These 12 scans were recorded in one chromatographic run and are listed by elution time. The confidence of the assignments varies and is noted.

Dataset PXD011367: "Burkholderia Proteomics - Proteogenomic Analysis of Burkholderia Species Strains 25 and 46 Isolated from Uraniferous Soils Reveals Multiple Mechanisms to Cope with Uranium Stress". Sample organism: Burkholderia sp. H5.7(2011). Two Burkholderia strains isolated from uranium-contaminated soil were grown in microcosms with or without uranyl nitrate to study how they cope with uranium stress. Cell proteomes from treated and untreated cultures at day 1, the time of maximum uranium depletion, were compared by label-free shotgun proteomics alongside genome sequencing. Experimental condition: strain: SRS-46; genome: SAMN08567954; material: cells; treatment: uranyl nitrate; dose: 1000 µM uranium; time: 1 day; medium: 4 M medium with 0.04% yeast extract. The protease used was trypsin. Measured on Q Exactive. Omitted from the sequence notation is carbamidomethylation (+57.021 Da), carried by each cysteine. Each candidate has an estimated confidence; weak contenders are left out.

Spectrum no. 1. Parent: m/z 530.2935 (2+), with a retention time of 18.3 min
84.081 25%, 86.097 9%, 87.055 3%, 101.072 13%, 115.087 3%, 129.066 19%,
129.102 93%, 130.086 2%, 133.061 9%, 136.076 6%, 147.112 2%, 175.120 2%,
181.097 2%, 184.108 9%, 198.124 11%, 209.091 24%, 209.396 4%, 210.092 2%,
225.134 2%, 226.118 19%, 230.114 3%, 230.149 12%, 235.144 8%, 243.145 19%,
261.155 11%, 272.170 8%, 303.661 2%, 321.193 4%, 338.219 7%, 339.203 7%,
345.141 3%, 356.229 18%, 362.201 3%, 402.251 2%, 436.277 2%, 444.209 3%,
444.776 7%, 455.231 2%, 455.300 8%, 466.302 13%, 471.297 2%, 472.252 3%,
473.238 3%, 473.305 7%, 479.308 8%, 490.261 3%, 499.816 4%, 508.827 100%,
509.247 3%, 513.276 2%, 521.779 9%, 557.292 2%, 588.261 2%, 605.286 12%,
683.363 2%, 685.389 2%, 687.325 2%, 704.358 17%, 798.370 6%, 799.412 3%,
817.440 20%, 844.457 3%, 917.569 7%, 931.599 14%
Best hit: NKLVDQTKN [0.99]
Calculated mass: 1058.5720 Da
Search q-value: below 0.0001
Fragment ions:
- K-NH3 immonium, 84.081
- L/I immonium, 86.097
- a1, 87.055
- Q immonium, 101.072
- y1, 133.061
- b2-H2O, 225.134
- b2-NH3, 226.118
- b2, 243.145
- y2, 261.155
- b3-H2O, 338.219
- b3-NH3, 339.203
- internal-DQT, 345.141
- b3, 356.229
- y3, 362.201
- internal-VDQT, 444.209
- b4, 455.300
- y4-H2O, 472.252
- y4-NH3, 473.238
- y4, 490.261
- precursor-NH3 2+, 521.779
- y5-NH3, 588.261
- y5, 605.286
- y6-NH3, 687.325
- y6, 704.358
- y7, 817.440

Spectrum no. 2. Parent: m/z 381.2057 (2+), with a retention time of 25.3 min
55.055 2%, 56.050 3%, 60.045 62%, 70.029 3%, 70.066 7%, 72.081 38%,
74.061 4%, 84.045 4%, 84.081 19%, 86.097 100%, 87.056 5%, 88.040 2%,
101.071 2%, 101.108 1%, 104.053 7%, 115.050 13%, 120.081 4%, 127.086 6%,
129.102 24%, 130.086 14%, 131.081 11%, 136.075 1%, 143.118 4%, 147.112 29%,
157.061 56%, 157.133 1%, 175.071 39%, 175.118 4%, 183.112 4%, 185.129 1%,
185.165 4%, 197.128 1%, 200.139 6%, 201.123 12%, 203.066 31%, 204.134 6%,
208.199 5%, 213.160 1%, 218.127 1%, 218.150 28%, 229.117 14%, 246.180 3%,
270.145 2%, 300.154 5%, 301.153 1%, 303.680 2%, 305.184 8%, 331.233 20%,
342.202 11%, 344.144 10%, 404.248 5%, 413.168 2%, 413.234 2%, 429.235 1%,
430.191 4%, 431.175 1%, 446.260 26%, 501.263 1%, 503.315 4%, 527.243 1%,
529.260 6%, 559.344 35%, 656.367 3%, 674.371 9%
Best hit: SDLDLAK [0.70]; alternatively SDIDLAK [0.30]
These differ only by I and L, which have the same mass.
Fragment ions, taking the likeliest candidate:
- a1, 60.045
- K-NH3 immonium, 84.081
- L/I immonium, 86.097
- D immonium, 88.040
- K immonium, 101.108
- y1-H2O, 129.102
- y1-NH3, 130.086
- y1, 147.112
- internal-LA-CO, 157.133
- a2, 175.071
- internal-LA, 185.129
- y2-H2O, 200.139
- y2-NH3, 201.123
- b2, 203.066
- y2, 218.150
- internal-DL, 229.117
- internal-DLA, 300.154
- y3, 331.233
- internal-LDL, 342.202
- internal-DLD, 344.144
- b4-H2O, 413.168
- y4-NH3, 429.235
- b4, 431.175
- y4, 446.260
- y5, 559.344
- y6, 674.371

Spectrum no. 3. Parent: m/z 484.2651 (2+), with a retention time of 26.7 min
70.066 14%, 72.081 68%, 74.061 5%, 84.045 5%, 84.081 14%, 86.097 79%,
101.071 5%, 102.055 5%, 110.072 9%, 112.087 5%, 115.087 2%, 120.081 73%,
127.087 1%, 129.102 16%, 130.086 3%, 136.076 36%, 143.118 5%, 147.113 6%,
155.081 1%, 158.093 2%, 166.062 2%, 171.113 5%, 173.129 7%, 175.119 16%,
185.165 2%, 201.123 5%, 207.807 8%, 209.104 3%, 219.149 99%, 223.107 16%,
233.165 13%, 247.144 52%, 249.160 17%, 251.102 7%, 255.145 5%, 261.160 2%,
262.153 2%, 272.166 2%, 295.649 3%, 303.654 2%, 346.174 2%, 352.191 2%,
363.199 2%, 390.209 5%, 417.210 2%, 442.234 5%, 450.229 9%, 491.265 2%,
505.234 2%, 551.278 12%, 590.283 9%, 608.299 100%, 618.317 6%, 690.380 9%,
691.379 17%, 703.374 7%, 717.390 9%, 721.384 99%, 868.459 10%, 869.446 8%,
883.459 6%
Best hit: VFIGTSTSR [0.99]
Calculated mass: 966.5134 Da
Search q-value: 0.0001
Fragment ions:
- V immonium, 72.081
- T immonium, 74.061
- L/I immonium, 86.097
- R-NH3 immonium, 112.087
- F immonium, 120.081
- internal-IG-CO, 143.118
- y1-NH3, 158.093
- internal-IG, 171.113
- y1, 175.119
- a2, 219.149
- internal-FI-CO, 233.165
- b2, 247.144
- internal-FI, 261.160
- y2, 262.153
- y6-H2O 2+, 295.649
- y3-NH3, 346.174
- y7-H2O 2+, 352.191
- y3, 363.199
- y4, 450.229
- y5, 551.278
- y6-H2O, 590.283
- y6, 608.299
- y7-H2O, 703.374
- y7, 721.384
- y8, 868.459

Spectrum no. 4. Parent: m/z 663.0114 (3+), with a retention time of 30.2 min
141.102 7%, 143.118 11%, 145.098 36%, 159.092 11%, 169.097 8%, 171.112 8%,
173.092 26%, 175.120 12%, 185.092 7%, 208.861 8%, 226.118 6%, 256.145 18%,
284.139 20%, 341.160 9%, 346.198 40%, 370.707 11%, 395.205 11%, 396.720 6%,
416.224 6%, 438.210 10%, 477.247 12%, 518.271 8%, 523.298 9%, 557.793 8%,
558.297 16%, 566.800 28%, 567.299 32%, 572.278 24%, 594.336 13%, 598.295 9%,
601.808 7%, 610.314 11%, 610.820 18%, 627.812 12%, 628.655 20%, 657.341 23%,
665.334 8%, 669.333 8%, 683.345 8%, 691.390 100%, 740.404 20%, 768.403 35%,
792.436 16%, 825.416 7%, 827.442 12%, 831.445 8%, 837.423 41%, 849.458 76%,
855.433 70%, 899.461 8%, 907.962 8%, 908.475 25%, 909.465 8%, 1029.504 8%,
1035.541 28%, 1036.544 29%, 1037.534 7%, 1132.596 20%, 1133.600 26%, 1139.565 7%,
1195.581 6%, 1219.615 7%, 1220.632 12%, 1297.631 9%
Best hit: TAAGRDPVSPWGTPAKGYR [0.99]
Calculated mass: 1986.0072 Da
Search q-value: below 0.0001
Fragment ions:
- internal-PA-CO, 141.102
- a2, 145.098
- W immonium, 159.092
- internal-PA, 169.097
- b2, 173.092
- y1, 175.120
- internal-SP, 185.092
- b3-H2O, 226.118
- internal-PW-CO, 256.145
- internal-PW, 284.139
- internal-PWG, 341.160
- y6 2+, 346.198
- y3, 395.205
- y7 2+, 396.720
- y8-H2O 2+, 416.224
- y9 2+, 518.271
- y4, 523.298
- y10-H2O 2+, 557.793
- y10 2+, 566.800
- y10 2+ isotope, 567.299
- b6, 572.278
- y5, 594.336
- b12 2+, 598.295
- y11-NH3 2+, 601.808
- y11 2+, 610.314
- precursor-NH3 3+, 657.341
- b7, 669.333
- y6, 691.390
- a8, 740.404
- b8, 768.403
- y7, 792.436
- b17 2+, 825.416
- a9, 827.442
- y8-H2O, 831.445
- b9-H2O, 837.423
- y8, 849.458
- b9, 855.433
- y17-NH3 2+, 899.461
- y17 2+, 907.962
- y9, 1035.541
- y9 isotope, 1036.544
- y10, 1132.596
- y10 isotope, 1133.600
- b12, 1195.581
- y11, 1219.615

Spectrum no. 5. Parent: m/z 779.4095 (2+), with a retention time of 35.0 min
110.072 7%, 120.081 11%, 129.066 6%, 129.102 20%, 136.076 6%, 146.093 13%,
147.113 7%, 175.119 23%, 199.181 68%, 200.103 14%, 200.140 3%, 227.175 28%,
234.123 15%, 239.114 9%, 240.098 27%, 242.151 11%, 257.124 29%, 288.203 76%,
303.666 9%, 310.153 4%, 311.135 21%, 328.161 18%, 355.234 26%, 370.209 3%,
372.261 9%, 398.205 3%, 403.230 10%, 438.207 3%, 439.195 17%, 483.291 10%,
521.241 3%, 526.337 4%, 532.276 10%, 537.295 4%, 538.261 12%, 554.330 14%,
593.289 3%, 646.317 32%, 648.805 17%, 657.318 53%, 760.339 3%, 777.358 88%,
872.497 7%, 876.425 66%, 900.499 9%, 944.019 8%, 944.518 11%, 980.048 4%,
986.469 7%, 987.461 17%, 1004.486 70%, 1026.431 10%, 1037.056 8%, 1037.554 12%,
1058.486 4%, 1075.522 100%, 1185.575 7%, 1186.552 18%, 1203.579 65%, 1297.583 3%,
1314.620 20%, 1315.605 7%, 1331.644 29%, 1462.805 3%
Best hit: LIQQAQVMNEDLR [0.99]
Calculated mass: 1556.7981 Da
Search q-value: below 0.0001
Fragment ions:
- y1, 175.119
- a2, 199.181
- internal-QA, 200.103
- b2, 227.175
- internal-IQ, 242.151
- internal-QQ, 257.124
- y2, 288.203
- internal-QQA, 328.161
- b3, 355.234
- internal-IQQ, 370.209
- y3, 403.230
- b4, 483.291
- a5, 526.337
- y4, 532.276
- y9 2+, 538.261
- b5, 554.330
- y10-H2O 2+, 593.289
- y5, 646.317
- y11-H2O 2+, 657.318
- y6, 777.358
- y7, 876.425
- y8-H2O, 986.469
- y8-NH3, 987.461
- y8, 1004.486
- y9-NH3, 1058.486
- y9, 1075.522
- y10-H2O, 1185.575
- y10-NH3, 1186.552
- y10, 1203.579
- y11-NH3, 1314.620
- y11, 1331.644

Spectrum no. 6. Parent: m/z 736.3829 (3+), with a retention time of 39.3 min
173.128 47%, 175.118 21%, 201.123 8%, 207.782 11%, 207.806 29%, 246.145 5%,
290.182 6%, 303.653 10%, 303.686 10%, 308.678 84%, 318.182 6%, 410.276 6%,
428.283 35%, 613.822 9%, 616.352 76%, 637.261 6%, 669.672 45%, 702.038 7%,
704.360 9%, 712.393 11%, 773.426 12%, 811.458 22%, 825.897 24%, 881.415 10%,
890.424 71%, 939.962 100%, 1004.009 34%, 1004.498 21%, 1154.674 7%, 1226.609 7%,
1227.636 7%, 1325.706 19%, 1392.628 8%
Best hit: SLKVENETEYIGLDPSTRR [0.90]
Calculated mass: 2206.1230 Da
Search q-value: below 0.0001
Fragment ions:
- a2, 173.128
- y1, 175.118
- b2, 201.123
- y5 2+, 308.678
- b4-H2O, 410.276
- b4, 428.283
- y5, 616.352
- y17 3+, 669.672
- y12 2+, 704.360
- y14 2+, 825.897
- y15-H2O 2+, 881.415
- y15 2+, 890.424
- y16 2+, 939.962
- y17 2+, 1004.009

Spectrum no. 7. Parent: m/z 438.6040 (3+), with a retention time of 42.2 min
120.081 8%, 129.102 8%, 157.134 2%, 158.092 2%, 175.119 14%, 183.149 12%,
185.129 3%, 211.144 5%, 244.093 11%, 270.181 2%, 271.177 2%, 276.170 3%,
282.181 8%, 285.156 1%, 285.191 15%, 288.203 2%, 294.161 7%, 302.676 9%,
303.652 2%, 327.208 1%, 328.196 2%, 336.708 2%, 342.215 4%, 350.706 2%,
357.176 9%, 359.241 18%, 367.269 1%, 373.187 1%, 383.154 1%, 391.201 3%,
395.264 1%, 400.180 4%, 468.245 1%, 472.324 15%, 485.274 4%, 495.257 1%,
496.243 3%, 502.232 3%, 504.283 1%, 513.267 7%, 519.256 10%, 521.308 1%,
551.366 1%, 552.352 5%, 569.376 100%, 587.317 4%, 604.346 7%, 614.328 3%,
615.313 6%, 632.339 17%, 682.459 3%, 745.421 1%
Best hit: FKDQILPIAIR [0.99]
Calculated mass: 1312.7867 Da
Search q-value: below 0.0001
Fragment ions:
- F immonium, 120.081
- internal-IA-CO, 157.134
- y1-NH3, 158.092
- y1, 175.119
- internal-LP-CO, 183.149
- internal-IA, 185.129
- internal-LP, 211.144
- internal-DQ, 244.093
- y2-NH3, 271.177
- b2, 276.170
- internal-PIA, 282.181
- y5 2+, 285.191
- y2, 288.203
- y3-NH3, 342.215
- internal-DQI, 357.176
- y3, 359.241
- b3-H2O, 373.187
- b3, 391.201
- internal-LPIA, 395.264
- y4, 472.324
- internal-KDQI, 485.274
- b4-NH3, 502.232
- b4, 519.256
- y5-NH3, 552.352
- y5, 569.376
- a5, 604.346
- b5-H2O, 614.328
- b5-NH3, 615.313
- b5, 632.339
- y6, 682.459
- b6, 745.421

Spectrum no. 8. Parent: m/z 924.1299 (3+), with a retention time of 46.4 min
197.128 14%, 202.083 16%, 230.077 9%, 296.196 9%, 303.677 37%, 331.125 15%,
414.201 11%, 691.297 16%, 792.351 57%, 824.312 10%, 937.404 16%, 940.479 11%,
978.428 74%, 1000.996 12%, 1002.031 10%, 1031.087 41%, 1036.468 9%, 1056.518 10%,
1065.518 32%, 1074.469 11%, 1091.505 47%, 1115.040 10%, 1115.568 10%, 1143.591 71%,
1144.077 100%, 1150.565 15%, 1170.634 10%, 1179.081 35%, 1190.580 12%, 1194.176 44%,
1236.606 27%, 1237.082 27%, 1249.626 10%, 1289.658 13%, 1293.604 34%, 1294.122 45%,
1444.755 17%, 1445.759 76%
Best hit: ALNDAGVETERPIDVVIWTNEEGSR [0.98]
Calculated mass: 2769.3570 Da
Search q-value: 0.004
Fragment ions:
- internal-ND-CO, 202.083
- internal-ND, 230.077
- b4, 414.201
- y6, 691.297
- y7, 792.351
- y8, 978.428
- y17 2+, 1000.996
- y18-H2O 2+, 1056.518
- y18 2+, 1065.518
- y9-NH3, 1074.469
- y9, 1091.505
- y19 2+, 1115.040
- y20 2+, 1143.591
- y21 2+, 1179.081
- y10, 1190.580
- y22 2+, 1236.606
- y11, 1289.658
- y23 2+, 1293.604

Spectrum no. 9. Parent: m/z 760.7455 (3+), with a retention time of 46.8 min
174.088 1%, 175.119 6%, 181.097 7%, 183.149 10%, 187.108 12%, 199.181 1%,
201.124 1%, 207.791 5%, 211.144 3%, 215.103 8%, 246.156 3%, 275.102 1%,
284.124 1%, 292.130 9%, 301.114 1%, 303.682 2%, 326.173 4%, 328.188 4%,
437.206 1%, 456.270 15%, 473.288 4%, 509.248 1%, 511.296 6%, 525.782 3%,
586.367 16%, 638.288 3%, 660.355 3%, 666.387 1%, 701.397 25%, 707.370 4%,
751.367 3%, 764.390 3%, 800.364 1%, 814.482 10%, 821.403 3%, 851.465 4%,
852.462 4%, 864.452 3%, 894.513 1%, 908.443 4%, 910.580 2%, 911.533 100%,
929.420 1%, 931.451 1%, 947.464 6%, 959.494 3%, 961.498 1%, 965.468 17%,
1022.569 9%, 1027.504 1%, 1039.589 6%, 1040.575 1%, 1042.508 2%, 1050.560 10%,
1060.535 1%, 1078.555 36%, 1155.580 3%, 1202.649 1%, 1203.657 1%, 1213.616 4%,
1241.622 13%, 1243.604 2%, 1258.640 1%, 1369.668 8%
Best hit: DVLIEHGGSGLYQPIDLNIAR [0.90]
Calculated mass: 2279.1910 Da
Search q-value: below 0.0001
Fragment ions:
- y1, 175.119
- internal-PI-CO, 183.149
- a2, 187.108
- internal-PI, 211.144
- b2, 215.103
- y2, 246.156
- internal-YQ, 292.130
- internal-PID, 326.173
- b3, 328.188
- y8 2+, 456.270
- y4, 473.288
- y9-H2O 2+, 511.296
- y5, 586.367
- internal-PIDLNI, 666.387
- y6, 701.397
- b6, 707.370
- b7, 764.390
- y7, 814.482
- b8, 821.403
- y8-NH3, 894.513
- b9, 908.443
- y8, 911.533
- b10-H2O, 947.464
- b18 2+, 961.498
- b10, 965.468
- y9-NH3, 1022.569
- y9, 1039.589
- a11, 1050.560
- b11-H2O, 1060.535
- b11, 1078.555
- y10, 1202.649
- y10 isotope, 1203.657
- a12, 1213.616
- b12, 1241.622
- b13, 1369.668

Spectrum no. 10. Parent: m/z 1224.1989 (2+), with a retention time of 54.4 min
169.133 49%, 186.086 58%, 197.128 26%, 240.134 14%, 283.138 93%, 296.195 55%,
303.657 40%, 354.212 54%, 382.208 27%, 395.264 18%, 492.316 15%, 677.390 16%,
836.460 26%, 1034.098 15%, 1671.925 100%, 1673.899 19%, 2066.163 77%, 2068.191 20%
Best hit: ANPVPVVVPIGAEEGFKGVVDLIK [0.60]; alternatively another sequence or form [0.40]
Fragment ions:
- internal-PV-CO, 169.133
- b2, 186.086
- internal-PV, 197.128
- b3, 283.138
- internal-VPV, 296.195
- a4, 354.212
- b4, 382.208
- internal-VPVV, 395.264
- internal-PVPVV, 492.316
- b7, 677.390
- y16 2+, 836.460
- y16, 1671.925
- y20, 2066.163

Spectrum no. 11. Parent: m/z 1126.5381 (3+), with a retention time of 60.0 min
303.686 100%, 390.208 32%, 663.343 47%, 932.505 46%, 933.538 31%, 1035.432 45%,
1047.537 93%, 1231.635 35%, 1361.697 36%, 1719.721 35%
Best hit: YVAAERDDDPQETVEWLEALDGVISSVGTGR [0.60]; alternatively another sequence or form [0.40]
Fragment ions:
- y4, 390.208
- y7, 663.343
- y10, 932.505
- b9, 1035.432
- y11, 1047.537

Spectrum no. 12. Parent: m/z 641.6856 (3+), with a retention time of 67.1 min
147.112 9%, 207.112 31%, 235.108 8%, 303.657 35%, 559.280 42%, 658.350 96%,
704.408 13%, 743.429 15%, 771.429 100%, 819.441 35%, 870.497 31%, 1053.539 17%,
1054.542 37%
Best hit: SRVTDVLVSFDTETILK [0.90]
Calculated mass: 1922.0361 Da
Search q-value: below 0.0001
Fragment ions:
- y1, 147.112
- internal-SF-CO, 207.112
- internal-SF, 235.108
- b5, 559.280
- b6, 658.350
- y6, 704.408
- b7, 771.429
- y7, 819.441
- b8, 870.497
- y9, 1053.539